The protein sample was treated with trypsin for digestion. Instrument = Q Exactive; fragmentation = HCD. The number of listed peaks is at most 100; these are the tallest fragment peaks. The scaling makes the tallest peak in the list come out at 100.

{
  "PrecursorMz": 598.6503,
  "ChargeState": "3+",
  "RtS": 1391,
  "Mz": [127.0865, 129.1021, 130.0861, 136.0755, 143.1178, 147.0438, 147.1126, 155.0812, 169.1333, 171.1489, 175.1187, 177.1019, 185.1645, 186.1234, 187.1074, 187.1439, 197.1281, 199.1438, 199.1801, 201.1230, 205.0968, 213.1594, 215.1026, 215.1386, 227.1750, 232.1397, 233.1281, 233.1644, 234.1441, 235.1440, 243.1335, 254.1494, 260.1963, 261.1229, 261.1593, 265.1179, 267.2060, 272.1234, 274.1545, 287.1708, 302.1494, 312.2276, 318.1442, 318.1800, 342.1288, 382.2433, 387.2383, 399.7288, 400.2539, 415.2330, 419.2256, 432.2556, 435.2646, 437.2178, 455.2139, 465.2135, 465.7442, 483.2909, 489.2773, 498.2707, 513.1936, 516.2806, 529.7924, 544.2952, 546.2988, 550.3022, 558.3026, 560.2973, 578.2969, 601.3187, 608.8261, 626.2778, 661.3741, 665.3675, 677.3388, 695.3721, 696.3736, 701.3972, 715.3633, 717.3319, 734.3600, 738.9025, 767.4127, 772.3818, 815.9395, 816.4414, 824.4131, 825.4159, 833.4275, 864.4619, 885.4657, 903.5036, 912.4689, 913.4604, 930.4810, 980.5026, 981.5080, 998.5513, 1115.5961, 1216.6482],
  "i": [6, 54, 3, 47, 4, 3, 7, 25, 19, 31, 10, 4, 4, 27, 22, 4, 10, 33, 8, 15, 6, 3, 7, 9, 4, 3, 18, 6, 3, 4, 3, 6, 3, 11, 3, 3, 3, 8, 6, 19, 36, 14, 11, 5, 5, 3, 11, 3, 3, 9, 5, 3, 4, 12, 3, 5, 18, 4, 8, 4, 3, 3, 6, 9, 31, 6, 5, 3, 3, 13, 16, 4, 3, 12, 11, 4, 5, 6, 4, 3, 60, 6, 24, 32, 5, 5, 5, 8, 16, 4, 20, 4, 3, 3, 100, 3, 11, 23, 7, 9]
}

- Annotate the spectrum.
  {"y1 +R": 175.12, "y2 +G": 232.14, "y4 +SL": 432.26, "y5 +G": 489.28, "y6 +G": 546.30, "y7 +M": 677.34, "y8 +G": 734.36, "y9 +V": 833.43, "y10 +P": 930.48, "y10^2+": 465.74, "y11^2+ +K": 529.79, "y12 +G": 1115.60, "y12^2+": 558.30, "y13 +T": 1216.65, "y13^2+": 608.83, "y14^2+ +I": 665.37, "y15^2+ +F": 738.90, "y16^2+ +G": 767.41, "y17^2+ +P": 815.94, "y17^3+": 544.30, "b2 +YP": 261.12, "b3 +G": 318.14, "b4 +F": 465.21, "b5 +I": 578.30, "b8 +TGK": 864.46, "y4-NH3": 415.23, "y8-NH3": 717.33, "y10-H2O": 912.47, "y10-NH3": 913.46, "b11-H2O^2+": 550.30, "a2": 233.13, "a4": 437.22, "internal PG-CO": 127.09, "internal PG": 155.08, "internal PV-CO": 169.13, "internal GF-CO": 177.10, "internal GK": 186.12, "internal IT-CO": 187.14, "internal PV": 197.13, "internal SL": 201.12, "internal GF": 205.10, "internal IT": 215.14, "internal FI-CO": 233.16, "internal PVG": 254.15, "internal FI": 261.16, "internal TGK": 287.17, "internal PGF": 302.15, "internal GFI": 318.18, "internal GKPV": 382.24, "internal ITGK": 400.25, "internal GFIT": 419.23, "internal PGFIT": 516.28, "imm Y": 136.08, "y17^2+ isotope": 816.44}

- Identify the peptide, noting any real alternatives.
  YPGFITGKPVGMGGSLGR, probability 99%